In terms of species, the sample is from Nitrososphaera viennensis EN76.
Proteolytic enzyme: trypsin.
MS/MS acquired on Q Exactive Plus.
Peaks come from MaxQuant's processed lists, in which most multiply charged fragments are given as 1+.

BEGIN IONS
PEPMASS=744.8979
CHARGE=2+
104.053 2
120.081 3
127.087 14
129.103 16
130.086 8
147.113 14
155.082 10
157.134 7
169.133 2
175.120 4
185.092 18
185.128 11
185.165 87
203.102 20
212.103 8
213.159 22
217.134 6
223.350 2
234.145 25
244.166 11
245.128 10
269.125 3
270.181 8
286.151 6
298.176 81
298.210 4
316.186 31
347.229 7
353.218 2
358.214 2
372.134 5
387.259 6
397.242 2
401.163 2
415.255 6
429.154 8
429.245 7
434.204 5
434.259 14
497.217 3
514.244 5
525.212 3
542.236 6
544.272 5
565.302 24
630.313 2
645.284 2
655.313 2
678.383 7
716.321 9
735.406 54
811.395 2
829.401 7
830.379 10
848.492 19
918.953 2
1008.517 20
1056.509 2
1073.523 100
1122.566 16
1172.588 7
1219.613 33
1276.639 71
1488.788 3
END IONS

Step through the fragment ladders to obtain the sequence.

Precursor at m/z 744.8979 and 2+, hence neutral mass 1487.781 Da.

y-ion series, C-terminus onward, starting at 19.018 (water plus a proton):
y1 147.113: +128.095 = K
y2 234.145: +87.032 = S
y3 347.229: +113.084 = L/I
y4 434.259: +87.030 = S
y5 565.302: +131.043 = M
y6 678.383: +113.081 = L/I
y7 735.406: +57.023 = G
y8 848.492: +113.086 = L/I
y9 1008.517: +160.025 = C(+57.02)
y10 1122.566: +114.049 = N
y11 1219.613: +97.047 = P
y12 1276.639: +57.026 = G
Taking the last y ion from MH+ leaves 212.15 = a gap (could be L/I + V, in either order)

b series, N-terminal residue first, counted from a proton (1.007):
b2 213.159: +212.152 = a gap (could be L/I + V, in either order)
b3 270.181: +57.022 = G

Putting the steps together: (212.152 Da)GPNC[+57.0215]LGLMSLSK. This is not a full sequence. L stands for leucine or isoleucine, which have the same mass.

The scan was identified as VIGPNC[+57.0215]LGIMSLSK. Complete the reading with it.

212.152: VI, 212.152 by calculation
Total: 1487.784 Da calculated, 1487.781 Da from the precursor.

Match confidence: confident
Matched peaks: [(104.05, "imm M"), (127.09, "int. GP-CO"), (129.10, "y1-H2O"), (130.09, "y1-NH3"), (147.11, "y1"), (155.08, "int. GP"), (185.17, "a2"), (212.10, "int. PN"), (213.16, "b2"), (234.15, "y2"), (269.13, "int. GPN"), (270.18, "b3"), (347.23, "y3"), (372.13, "int. PNC[+57.0215]"), (429.15, "int. GPNC[+57.0215]"), (434.26, "y4"), (542.24, "int. PNC[+57.0215]LG"), (565.30, "y5"), (630.31, "y12-NH3^2+"), (678.38, "y6"), (735.41, "y7"), (848.49, "y8"), (1008.52, "y9"), (1122.57, "y10"), (1219.61, "y11"), (1276.64, "y12"), (1488.79, "precursor")]